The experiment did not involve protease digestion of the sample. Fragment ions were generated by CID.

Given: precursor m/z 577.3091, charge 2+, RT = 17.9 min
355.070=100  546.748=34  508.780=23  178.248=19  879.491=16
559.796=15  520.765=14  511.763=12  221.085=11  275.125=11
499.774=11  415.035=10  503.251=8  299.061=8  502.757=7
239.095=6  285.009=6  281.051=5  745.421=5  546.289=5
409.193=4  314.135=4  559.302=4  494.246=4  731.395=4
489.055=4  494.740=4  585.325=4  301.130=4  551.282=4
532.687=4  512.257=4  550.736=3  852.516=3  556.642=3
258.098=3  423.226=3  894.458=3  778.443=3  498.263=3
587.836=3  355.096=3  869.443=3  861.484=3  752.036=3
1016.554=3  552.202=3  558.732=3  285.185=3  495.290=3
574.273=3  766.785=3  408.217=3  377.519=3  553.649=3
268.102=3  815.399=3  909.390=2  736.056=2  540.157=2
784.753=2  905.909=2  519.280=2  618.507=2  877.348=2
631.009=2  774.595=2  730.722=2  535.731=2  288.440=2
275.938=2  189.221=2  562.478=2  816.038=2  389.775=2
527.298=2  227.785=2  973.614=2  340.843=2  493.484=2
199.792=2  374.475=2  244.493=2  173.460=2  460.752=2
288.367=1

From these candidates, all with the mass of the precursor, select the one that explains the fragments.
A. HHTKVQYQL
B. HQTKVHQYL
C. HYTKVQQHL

Answer: A

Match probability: 0.99
Peak identities: 275.125: b2; 423.226: y3; 499.774: y8-H2O 2+; 502.757: b8-H2O 2+; 503.251: b8-NH3 2+; 508.780: y8 2+; 511.763: b8 2+; 551.282: y4; 585.325: b5-H2O; 731.395: b6; 778.443: y6; 861.484: y7-H2O; 879.491: y7; 894.458: b7; 1016.554: y8